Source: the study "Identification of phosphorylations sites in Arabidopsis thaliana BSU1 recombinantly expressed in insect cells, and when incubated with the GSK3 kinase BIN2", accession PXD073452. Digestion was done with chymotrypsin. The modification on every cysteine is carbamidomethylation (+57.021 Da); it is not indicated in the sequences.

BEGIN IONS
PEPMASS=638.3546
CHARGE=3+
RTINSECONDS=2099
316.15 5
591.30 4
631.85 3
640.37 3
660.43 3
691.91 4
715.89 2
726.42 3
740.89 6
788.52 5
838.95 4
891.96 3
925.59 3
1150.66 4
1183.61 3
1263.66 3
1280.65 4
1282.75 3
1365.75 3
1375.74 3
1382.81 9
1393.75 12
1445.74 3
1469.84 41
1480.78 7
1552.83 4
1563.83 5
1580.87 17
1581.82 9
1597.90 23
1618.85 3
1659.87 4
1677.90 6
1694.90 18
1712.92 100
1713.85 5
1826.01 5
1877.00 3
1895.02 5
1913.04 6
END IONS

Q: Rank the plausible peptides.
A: SLDQSTQDLHKKVISTL
How sure: secure, 99%

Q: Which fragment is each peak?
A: y15 = 1712.92; y13 = 1469.84; y14 = 1597.90; y15-H2O = 1694.90; y14-NH3 = 1580.87; y12 = 1382.81; b13 = 1480.78; prec = 1913.04; b13++ = 740.89; y16 = 1826.01; y7 = 788.52; b3 = 316.15; y12++ = 691.91; y8 = 925.59; y13-H2O++ = 726.42; y6 = 660.43